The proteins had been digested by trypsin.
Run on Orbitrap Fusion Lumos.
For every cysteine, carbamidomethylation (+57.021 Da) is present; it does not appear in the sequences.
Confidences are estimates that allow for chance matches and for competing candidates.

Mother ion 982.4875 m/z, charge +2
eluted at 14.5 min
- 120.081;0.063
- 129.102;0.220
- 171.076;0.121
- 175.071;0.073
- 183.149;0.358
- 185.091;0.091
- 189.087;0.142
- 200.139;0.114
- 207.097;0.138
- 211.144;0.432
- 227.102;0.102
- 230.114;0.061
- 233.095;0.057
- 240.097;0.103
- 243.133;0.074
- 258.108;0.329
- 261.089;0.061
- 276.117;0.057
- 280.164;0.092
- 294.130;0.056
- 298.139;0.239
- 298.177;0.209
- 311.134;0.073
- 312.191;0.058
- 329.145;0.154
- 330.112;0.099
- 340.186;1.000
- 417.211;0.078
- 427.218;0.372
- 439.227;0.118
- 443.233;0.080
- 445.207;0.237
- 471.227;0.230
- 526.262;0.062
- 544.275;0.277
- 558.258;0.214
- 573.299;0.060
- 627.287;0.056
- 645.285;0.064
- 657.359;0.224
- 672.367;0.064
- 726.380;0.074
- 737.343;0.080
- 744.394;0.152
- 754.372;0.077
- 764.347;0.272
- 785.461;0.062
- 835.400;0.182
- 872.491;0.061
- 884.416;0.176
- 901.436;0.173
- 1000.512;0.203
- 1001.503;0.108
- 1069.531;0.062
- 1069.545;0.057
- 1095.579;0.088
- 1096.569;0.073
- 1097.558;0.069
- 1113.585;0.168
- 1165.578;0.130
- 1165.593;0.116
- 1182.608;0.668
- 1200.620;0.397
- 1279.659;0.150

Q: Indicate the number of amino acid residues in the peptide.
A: Residues: 18.

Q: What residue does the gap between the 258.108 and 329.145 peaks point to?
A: Here the gap is 71.037, a match for alanine (A) with its residue mass of 71.037.

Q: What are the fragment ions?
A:
  120.081 imm F
  189.087 y_2-18
  207.097 y_2
  230.114 a_2
  240.097 b_2-18
  258.108 b_2
  276.117 y_3-18
  280.164 internal LSP-18
  294.130 y_3
  298.139 internal PEA
  298.177 internal LSP
  311.134 b_3-18
  329.145 b_3
  340.186 internal PLE
  427.218 internal SPLE
  439.227 b_4-18
  445.207 internal PEAF
  471.227 internal PLEM
  544.275 internal PEAFV
  558.258 internal PLEMS
  645.285 internal PLEMSS
  657.359 internal PEAFVL
  726.380 a_7
  737.343 b_7-17
  754.372 b_7
  764.347 y_7
  884.416 b_8-17
  901.436 b_8
  1000.512 b_9
  1095.579 b_10-18
  1096.569 b_10-17
  1113.585 b_10
  1182.608 b_11-18
  1200.620 b_11
  1279.659 b_12-18

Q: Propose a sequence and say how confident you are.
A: QEAKPEAFVLSPLEMSST
Estimated probability: 0.99
Other contenders: none found

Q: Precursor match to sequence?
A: The calculated m/z equals 982.4877; accordingly, the error equals -0.2 ppm.